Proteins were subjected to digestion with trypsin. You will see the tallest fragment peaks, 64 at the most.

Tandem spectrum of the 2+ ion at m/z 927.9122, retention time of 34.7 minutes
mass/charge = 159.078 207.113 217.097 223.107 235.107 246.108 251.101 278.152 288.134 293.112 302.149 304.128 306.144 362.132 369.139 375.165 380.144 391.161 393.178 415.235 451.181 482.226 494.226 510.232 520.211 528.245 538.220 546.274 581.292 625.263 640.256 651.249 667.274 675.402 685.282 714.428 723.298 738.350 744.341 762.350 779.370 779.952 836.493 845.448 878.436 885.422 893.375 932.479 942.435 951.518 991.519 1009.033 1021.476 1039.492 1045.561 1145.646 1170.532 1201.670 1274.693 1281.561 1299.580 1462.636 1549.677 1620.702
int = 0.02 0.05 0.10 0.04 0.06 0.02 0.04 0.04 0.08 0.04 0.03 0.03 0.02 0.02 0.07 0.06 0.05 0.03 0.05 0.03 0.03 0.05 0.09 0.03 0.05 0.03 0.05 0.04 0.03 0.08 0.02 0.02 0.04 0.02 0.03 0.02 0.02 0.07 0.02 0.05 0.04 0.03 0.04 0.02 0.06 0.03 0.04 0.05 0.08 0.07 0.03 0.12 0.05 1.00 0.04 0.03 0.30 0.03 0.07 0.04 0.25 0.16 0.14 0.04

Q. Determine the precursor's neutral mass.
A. 1853.810 Da, which is the difference m/z − 1.00728 multiplied by 2.

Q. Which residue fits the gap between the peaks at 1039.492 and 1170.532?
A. Gap 131.040: methionine (M), residue mass 131.040.

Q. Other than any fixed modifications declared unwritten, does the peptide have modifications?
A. No, none.

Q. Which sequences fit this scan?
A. FSASYEMPGFLMSEMK
Confidence: 99%
Next best: -

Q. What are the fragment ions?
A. 278.152 is y2; 494.226 is y4; 625.263 is y5; 738.350 is y6; 885.422 is y7; 942.435 is y8; 1039.492 is y9; 1170.532 is y10; 1299.580 is y11; 1462.636 is y12; 1549.677 is y13; 1620.702 is y14; 235.107 is b2; 306.144 is b3; 393.178 is b4; 685.282 is b6; 1021.476 is y9-H2O; 1281.561 is y11-H2O; 217.097 is b2-H2O; 288.134 is b3-H2O; 375.165 is b4-H2O; 667.274 is b6-H2O; 207.113 is a2; 223.107 is int. SY-CO; 246.108 is int. SAS; 251.101 is int. SY; 293.112 is int. YE; 302.149 is int. PGF; 362.132 is int. SYE-H2O; 380.144 is int. SYE; 415.235 is int. PGFL; 451.181 is int. ASYE; 546.274 is int. PGFLM

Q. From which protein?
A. Serine hydroxymethyltransferase 4 (SHM4, O23254), residues 453 to 468 (other genes whose proteins hold it: 2).